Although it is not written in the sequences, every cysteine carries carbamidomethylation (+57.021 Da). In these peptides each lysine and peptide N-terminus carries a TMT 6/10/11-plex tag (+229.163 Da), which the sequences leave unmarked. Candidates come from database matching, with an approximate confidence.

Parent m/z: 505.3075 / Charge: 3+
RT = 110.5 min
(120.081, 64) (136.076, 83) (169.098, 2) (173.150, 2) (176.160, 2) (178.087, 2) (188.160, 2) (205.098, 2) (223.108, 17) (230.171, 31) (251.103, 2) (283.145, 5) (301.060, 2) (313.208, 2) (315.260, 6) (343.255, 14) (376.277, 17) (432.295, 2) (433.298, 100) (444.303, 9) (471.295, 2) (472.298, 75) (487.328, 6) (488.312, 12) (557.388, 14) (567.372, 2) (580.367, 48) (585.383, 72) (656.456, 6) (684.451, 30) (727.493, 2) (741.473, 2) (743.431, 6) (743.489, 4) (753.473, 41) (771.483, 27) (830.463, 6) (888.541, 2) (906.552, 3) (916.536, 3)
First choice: LELVSYFGK
Match confidence: very high, 99%
Also possible: nothing close
Modifications: only the fixed ones
Formula: C67[13C]8H118N12[15N]2O18
Explained intensity: 93%
Species: Mus musculus
Precursor neutral mass: 1512.901 Da
Residues the ladder does not order: none
Matched peaks: 120.081 imm. F, 136.076 imm. Y, 205.098 internal FG, 223.108 internal SY-CO, 230.171 tag ion, 251.103 internal SY, 315.260 a1, 343.255 b1, 376.277 y1, 433.298 y2, 444.303 a2, 472.298 b2, 557.388 a3, 567.372 b3-H2O, 580.367 y3, 585.383 b3, 656.456 a4, 684.451 b4, 743.431 y4, 743.489 a5, 753.473 b5-H2O, 771.483 b5, 830.463 y5, 916.536 b6-H2O

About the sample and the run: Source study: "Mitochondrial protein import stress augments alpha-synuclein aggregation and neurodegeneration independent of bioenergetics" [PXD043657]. Sample origin: Mus musculus. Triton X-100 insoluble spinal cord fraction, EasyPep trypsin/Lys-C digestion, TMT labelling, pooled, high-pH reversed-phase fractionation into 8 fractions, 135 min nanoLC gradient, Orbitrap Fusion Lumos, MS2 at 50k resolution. Sample details: material: spinal cord, Triton X-100 insoluble fraction; extract: 0.5% Triton X-100 insoluble fraction. The enzyme used for digestion was trypsin. Which instrument? Orbitrap Fusion Lumos.